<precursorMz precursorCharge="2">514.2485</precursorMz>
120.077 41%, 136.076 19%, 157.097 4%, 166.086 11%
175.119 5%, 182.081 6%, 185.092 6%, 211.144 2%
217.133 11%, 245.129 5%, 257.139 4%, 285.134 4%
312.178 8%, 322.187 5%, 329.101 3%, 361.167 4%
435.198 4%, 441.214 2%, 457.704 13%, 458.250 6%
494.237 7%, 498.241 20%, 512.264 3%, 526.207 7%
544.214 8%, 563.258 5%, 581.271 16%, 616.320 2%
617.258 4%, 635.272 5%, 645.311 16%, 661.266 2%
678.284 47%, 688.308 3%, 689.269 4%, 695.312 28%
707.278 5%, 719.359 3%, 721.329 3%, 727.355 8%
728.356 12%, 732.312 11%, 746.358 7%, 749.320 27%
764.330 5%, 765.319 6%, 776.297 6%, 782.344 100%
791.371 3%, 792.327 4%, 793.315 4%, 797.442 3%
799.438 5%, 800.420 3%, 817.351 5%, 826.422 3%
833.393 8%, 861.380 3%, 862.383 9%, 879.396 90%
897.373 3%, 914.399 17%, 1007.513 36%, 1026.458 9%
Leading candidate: IPEAHQDAF
Chance of being right: 0.90
Elemental formula: C46H66N12O15; Precursor mass error: +5.2 ppm; Bonds covered: 6 of 8; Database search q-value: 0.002; Protein's organism: Homo sapiens; Measured neutral mass: 1026.482 Da; Residues the ladder does not order: H5-D7
Peak identities:
- y8, 914.399
- y8(2+), 457.704
- y1, 166.086
- y7, 817.351
- y5, 617.258
- y6, 688.308
- y8-17, 897.373
- b7, 791.371
- b2, 211.144
Probable second peptide in the scan: FPSNSGDRF [z=2] - b2 245.129, y2 322.187, y4 494.237, y5 581.271, y6 695.312, y7 782.344, b8 861.380, y8 879.396

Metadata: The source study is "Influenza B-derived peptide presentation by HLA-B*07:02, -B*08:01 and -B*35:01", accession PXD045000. Sample organism: Homo sapiens. The sample: strain: C1R.B*35:01; material: B-lymphoblastoid cells; genotype: transfected with HLA-B*35:01; treatment: uninfected; extract: HLA class I peptides immunopurified with W6/32 antibody; fraction: pool 3. Enzyme field: none; sample not digested. The data come from Q Exactive.